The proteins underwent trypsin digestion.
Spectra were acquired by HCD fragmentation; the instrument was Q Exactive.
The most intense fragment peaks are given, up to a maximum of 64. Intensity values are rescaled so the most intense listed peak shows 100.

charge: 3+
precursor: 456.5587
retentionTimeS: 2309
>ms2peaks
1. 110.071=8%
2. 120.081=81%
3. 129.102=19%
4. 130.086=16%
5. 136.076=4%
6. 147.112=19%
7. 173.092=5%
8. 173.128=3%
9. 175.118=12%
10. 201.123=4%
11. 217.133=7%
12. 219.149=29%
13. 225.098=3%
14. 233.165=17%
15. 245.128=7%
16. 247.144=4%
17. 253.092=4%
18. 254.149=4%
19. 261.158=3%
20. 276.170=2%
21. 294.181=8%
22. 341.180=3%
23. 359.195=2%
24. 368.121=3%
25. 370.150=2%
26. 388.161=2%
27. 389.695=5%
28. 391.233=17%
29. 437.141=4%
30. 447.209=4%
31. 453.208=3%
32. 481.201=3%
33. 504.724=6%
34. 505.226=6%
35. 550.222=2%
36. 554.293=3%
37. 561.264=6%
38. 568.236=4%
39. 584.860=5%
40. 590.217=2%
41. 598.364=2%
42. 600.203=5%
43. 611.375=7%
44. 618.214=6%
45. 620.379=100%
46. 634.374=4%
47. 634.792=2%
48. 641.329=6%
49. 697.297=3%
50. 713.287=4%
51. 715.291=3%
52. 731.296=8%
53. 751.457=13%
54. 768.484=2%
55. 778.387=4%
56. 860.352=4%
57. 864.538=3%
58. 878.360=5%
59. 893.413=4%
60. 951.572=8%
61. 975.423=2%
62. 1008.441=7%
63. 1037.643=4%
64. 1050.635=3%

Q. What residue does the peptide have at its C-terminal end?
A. Lysine [K].

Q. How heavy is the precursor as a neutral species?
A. Neutral mass = 3 × (m/z − 1.00728) = 1366.654 Da.

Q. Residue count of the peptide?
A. 11 amino acid residues.

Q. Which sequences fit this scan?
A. VFLDDHSYPFK
Confidence: 99%
Not ruled out: none in contention

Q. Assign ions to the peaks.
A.
- imm. H, 110.071
- imm. F, 120.081
- y1-H2O, 129.102
- y1-NH3, 130.086
- imm. Y, 136.076
- y1, 147.112
- internal PF-CO, 217.133
- a2, 219.149
- internal HS, 225.098
- internal FL-CO, 233.165
- internal PF, 245.128
- b2, 247.144
- internal DH, 253.092
- internal FL, 261.158
- y2-H2O, 276.170
- y2, 294.181
- internal DDH, 368.121
- internal HSY-H2O, 370.150
- internal HSY, 388.161
- y6^2, 389.695
- y3, 391.233
- y7^2, 447.209
- internal LDDH, 481.201
- y8^2, 504.724
- y8^2 isotope, 505.226
- y4, 554.293
- y9^2, 561.264
- y10^2, 634.792
- y5, 641.329
- y6, 778.387
- y7, 893.413
- y8, 1008.441

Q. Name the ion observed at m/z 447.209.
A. The signal at m/z 447.209 is annotated y7^2: the last 7 residues (DHSYPFK), charge 2+.